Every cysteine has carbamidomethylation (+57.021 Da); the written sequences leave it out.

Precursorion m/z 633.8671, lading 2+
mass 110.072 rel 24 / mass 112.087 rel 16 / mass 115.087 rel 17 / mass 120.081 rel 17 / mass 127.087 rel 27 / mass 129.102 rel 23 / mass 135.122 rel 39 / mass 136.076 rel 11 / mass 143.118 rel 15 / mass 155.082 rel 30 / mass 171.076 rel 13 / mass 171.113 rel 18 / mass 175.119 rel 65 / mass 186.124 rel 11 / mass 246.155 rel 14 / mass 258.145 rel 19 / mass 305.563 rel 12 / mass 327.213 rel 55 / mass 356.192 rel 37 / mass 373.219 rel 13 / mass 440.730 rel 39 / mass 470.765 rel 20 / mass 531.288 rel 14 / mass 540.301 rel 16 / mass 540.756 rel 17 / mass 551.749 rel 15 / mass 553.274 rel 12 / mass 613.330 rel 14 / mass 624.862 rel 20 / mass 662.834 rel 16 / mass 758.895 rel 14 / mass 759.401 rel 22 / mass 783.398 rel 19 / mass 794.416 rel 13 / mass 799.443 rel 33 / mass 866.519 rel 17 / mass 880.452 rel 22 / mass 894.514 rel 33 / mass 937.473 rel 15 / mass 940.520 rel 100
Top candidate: VARPAQLSAPTR [fairly high, 90%]
Modified residues: none
Elemental formula: C54H95N19O16
Monoisotopic mass: 1265.7204 Da
Intensity explained: 46%
Bond coverage: 5 of 11
From protein: Collagen alpha-2(XI) chain (Col11a2, Q64739)
Peaks accounted for:
m/z 175.119: y1
m/z 373.219: y3
m/z 531.288: y5
m/z 940.520: y9
m/z 470.765: y9(2+)
m/z 171.113: b2
m/z 327.213: b3
m/z 894.514: b9
m/z 356.192: y3-NH3
m/z 540.301: y10-NH3(2+)
m/z 143.118: a2
m/z 866.519: a9
m/z 624.862: precursor-H2O(2+)
m/z 112.087: imm(R-NH3)

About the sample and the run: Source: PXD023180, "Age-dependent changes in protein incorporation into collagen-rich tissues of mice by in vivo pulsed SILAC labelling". This one is from Mus musculus. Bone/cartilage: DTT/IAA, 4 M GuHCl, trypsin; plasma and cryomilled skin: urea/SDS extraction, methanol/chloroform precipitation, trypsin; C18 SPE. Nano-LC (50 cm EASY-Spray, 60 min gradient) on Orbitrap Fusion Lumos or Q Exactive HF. Experimental condition: treatment: pulsed SILAC heavy lysine diet. Digestion: trypsin. Fragmentation | HCD.